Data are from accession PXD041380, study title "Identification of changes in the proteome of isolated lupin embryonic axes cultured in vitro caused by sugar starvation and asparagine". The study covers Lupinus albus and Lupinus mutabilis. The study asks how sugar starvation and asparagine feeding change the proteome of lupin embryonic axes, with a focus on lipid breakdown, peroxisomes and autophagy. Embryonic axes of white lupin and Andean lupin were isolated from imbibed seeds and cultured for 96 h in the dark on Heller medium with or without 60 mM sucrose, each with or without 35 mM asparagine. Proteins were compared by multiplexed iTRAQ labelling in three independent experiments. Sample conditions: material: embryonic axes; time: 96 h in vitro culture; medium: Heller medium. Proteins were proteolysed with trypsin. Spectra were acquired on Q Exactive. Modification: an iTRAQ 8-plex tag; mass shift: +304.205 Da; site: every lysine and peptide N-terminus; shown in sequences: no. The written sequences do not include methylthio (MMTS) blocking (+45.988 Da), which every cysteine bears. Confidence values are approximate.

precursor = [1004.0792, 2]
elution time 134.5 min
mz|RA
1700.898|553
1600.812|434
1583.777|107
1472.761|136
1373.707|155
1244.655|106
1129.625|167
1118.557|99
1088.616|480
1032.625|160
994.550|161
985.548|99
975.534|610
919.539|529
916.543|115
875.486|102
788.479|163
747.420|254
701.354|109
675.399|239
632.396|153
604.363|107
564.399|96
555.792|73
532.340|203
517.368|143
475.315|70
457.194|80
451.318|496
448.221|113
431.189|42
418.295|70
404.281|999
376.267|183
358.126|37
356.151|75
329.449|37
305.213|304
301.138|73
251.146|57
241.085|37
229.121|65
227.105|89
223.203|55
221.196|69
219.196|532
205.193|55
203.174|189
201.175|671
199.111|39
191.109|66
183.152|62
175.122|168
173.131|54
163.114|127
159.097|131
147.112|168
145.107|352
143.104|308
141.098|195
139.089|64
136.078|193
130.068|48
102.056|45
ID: VLDDLDIPEELK - 99%
Mods: only the fixed ones
Monoisotopic mass: 2006.1397 Da
Precursor error: +2.1 ppm
Backbone bonds with an ion: 8 of 11
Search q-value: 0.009
Order taken from the database: L5-D6, P8-E10
Labelled peaks:
| m/z | ion |
|---|---|
| 451.32 | y1 |
| 564.40 | y2 |
| 919.54 | y5 |
| 1032.63 | y6 |
| 404.28 | b1 |
| 517.37 | b2 |
| 632.40 | b3 |
| 747.42 | b4 |
| 975.53 | b6 |
| 1088.62 | b7 |
| 1129.63 | y7-H2O |
| 1472.76 | y10-H2O |
| 102.06 | imm. E |
| 305.21 | intact tag |